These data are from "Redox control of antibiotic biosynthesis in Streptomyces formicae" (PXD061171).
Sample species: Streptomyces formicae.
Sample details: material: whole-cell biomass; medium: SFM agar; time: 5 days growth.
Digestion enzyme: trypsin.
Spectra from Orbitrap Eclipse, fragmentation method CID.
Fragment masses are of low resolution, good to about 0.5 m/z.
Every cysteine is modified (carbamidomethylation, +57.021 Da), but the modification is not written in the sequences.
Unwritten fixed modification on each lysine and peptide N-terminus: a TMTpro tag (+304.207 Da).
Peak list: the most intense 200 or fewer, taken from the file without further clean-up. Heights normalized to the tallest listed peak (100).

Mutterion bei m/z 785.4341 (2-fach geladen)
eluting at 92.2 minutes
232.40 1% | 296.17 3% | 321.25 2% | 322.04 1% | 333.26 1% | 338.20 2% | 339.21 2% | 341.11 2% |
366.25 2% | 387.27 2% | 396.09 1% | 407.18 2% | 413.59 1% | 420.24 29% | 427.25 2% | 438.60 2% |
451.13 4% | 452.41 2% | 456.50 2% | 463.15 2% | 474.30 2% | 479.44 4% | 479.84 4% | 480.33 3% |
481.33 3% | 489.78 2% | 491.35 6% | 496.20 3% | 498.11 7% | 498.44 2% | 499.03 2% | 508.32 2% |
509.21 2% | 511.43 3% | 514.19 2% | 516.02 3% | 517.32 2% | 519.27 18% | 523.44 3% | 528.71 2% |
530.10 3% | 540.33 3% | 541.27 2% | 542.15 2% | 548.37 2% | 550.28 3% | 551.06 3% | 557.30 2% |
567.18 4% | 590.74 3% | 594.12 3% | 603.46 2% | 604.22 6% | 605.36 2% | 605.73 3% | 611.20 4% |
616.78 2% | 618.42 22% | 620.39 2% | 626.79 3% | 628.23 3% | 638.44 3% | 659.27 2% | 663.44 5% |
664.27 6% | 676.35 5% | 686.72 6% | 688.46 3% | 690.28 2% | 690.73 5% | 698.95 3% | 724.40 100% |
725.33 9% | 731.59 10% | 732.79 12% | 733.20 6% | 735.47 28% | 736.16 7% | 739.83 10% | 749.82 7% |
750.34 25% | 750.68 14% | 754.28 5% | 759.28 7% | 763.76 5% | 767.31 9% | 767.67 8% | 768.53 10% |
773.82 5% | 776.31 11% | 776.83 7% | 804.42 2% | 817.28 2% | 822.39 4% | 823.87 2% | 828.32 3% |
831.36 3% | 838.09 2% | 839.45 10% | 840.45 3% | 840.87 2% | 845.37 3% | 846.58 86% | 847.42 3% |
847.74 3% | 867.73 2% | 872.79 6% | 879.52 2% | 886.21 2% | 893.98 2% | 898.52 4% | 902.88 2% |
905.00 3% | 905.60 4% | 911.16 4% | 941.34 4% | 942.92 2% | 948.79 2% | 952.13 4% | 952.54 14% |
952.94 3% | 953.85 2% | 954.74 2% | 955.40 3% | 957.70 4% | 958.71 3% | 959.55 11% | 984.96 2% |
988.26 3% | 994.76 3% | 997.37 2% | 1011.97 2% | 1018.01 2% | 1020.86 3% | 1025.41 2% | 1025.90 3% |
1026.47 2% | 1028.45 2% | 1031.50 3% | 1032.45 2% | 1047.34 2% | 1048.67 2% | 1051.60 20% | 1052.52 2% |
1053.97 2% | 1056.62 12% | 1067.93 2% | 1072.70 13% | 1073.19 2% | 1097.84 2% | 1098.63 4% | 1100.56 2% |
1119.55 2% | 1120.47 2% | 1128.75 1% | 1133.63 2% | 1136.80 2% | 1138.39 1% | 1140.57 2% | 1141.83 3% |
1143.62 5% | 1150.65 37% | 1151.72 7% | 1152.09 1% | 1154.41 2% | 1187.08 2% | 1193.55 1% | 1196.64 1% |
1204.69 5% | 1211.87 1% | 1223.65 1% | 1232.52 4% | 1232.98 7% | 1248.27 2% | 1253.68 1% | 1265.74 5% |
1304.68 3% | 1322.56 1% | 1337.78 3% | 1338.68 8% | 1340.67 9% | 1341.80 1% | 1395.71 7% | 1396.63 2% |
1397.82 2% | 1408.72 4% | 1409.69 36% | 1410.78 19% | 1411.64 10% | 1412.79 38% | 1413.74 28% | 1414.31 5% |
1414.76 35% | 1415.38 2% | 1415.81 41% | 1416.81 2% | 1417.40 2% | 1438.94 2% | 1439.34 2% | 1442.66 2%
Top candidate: DVVIDLICYR (prob. 99%)
Modifications: only the fixed ones
Monoisotopic mass: 1568.8557 Da
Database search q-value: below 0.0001
Observed mass: 1568.854 Da
Matched peaks: y5 at 724.40; b5 at 846.58; y9 at 1150.65; b1 at 420.24; b3 at 618.42; y8 at 1051.60; b2 at 519.27; y7 at 952.54; b7 at 1072.70; b6 at 959.55; parent-H2O++ at 776.31; b4 at 731.59; y6 at 839.45; y5 isotope at 725.33; b9 at 1395.71; y9 isotope at 1151.72; a2 at 491.35; y6-NH3 at 822.39; y6 isotope at 840.45; b5 isotope at 847.42; b9 isotope at 1396.63; y9-NH3 at 1133.63; y8 isotope at 1052.52